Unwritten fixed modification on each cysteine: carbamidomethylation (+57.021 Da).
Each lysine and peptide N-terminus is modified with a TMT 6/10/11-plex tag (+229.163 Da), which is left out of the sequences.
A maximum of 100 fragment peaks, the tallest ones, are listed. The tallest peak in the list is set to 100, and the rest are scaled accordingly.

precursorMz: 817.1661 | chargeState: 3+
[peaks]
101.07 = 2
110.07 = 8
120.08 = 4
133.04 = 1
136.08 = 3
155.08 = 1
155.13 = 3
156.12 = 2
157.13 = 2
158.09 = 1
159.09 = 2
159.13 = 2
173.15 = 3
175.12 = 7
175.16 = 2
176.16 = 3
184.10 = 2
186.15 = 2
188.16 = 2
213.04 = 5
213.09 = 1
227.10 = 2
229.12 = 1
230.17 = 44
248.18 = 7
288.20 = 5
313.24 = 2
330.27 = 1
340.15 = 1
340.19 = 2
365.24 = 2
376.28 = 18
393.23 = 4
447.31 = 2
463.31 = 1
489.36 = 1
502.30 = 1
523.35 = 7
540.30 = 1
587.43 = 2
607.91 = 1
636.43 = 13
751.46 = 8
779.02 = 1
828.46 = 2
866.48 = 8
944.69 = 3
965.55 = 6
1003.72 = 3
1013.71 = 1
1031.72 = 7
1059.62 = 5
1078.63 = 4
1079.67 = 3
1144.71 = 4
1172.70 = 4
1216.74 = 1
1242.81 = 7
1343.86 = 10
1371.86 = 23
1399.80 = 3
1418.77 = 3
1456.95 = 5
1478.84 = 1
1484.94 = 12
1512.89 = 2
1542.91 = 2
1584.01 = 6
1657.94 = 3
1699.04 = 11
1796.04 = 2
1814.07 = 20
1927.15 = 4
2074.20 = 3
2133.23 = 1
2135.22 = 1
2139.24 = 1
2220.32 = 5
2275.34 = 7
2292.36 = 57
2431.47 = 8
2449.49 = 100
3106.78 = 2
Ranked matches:
1. KKSPNELVDDLFK (prob. 0.99)
Modifications: only the fixed ones | Chemical formula: C101[13C]16H193N21[15N]4O30 | Calculated mass: 2448.4763 Da | Error: +0.1 ppm | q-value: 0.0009 | Protein: NSFL1 cofactor p47 (NSFL1C, Q9UNZ2) | Location: 112-124 | Neutral mass: 2448.476 Da
Labelled peaks: imm F 120.08, intact tag 230.17, y1 376.28, y2 523.35, b1 587.43, y3 636.43, y4 751.46, y5 866.48, b2 944.69, y6 965.55, a3 1003.72, b3-18 1013.71, b3 1031.72, y7 1078.63, b5 1242.81, a6 1343.86, b6 1371.86, y10 1418.77, a7 1456.95, b7 1484.94, b8 1584.01, b9 1699.04, b10-18 1796.04, b10 1814.07, b11 1927.15, b12 2074.20, precursor 2449.49

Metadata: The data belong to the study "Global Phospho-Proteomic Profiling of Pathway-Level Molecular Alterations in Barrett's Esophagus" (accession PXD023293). The sample originates from Homo sapiens. The sample: material: esophageal biopsy; multiplexed: Barrett's esophagus, paired adjacent normal and non-Barrett's control biopsies. The protease used was trypsin. Note that the instrument was Q Exactive HF-X. Multiply charged fragments may be listed at their singly charged m/z, since the data were charge-deconvoluted.